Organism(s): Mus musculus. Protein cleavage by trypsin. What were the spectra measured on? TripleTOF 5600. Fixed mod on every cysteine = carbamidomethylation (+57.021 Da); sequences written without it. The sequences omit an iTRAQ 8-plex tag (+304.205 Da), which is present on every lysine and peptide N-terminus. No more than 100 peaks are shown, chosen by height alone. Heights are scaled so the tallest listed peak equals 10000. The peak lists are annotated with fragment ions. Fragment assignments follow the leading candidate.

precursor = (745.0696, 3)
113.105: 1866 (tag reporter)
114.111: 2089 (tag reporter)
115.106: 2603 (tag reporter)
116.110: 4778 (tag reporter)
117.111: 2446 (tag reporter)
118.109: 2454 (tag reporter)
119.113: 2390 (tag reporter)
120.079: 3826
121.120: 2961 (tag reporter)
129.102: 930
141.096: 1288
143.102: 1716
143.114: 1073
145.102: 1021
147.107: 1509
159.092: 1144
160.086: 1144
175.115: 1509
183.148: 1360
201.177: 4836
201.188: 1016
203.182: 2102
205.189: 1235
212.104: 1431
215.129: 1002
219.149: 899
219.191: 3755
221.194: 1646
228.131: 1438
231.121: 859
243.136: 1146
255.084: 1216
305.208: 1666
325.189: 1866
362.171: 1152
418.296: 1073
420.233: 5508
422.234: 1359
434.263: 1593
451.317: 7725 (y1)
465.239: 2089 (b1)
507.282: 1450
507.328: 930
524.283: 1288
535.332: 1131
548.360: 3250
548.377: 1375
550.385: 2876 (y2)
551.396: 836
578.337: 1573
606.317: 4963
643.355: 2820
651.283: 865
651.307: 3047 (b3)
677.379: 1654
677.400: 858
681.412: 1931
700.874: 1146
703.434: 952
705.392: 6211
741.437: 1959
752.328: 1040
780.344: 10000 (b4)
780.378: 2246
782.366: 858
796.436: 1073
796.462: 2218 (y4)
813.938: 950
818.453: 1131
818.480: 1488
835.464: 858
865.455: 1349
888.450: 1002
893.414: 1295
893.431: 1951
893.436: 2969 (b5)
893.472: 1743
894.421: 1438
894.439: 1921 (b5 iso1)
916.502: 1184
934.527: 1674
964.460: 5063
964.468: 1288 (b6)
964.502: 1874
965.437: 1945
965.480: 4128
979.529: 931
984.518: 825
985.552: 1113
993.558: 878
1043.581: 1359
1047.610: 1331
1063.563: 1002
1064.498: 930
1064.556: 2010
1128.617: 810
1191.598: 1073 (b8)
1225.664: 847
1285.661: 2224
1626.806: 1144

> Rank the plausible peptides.
CGEEIAVQFVDMVK (90%)

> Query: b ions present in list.
b1, b3, b4, b5, b6 and b8.

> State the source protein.
D-3-phosphoglycerate dehydrogenase (Phgdh, Q61753), residues 295 to 308.

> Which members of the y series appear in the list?
y1, y2 and y4.